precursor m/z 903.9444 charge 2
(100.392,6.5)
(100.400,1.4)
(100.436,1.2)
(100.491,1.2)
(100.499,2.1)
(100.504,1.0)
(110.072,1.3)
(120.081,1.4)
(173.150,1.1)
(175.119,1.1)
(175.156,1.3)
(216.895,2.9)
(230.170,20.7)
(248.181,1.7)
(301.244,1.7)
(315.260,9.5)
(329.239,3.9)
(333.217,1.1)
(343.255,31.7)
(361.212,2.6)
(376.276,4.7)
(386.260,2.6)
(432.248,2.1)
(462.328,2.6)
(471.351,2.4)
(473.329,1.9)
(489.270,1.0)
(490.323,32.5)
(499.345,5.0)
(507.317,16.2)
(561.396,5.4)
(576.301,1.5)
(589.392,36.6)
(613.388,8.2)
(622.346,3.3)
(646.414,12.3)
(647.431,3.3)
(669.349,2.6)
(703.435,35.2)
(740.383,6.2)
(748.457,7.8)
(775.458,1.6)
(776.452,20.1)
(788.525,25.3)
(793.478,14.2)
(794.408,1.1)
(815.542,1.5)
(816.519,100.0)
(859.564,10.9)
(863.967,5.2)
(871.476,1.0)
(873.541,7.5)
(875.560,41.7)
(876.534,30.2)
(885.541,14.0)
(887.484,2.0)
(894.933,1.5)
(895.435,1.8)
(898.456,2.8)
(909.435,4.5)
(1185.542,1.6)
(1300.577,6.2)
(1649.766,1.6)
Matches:
#1 (+229.16)-MAGSAFDFEN(+0.98)MK(+229.16), 90%
Calculated mass: 1805.8734 Da | Precursor error: +0.5 ppm | Cleavages seen: 9 of 11 | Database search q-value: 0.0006 | Organism: Rattus norvegicus | Precursor neutral mass: 1805.874 Da
Marked peaks: [(230.170, "cleaved tag"), (507.317, "y2"), (1300.577, "b10"), (376.276, "y1"), (909.435, "b7"), (622.346, "y3"), (898.456, "y5"), (361.212, "b1"), (432.248, "b2"), (895.435, "precursor-NH3++"), (1185.542, "b9"), (894.933, "precursor-H2O++"), (576.301, "b4"), (120.081, "imm F"), (333.217, "a1"), (794.408, "b6"), (489.270, "b3")]

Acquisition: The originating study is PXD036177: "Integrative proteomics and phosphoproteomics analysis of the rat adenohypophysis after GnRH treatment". Sample source (organism): Rattus norvegicus. Conditions of this sample: material: adenohypophysis; multiplexed conditions: negative control and GnRH (gonadorelin) treated. Digestion enzyme: trypsin. Instrument = Q Exactive HF; fragmentation = HCD.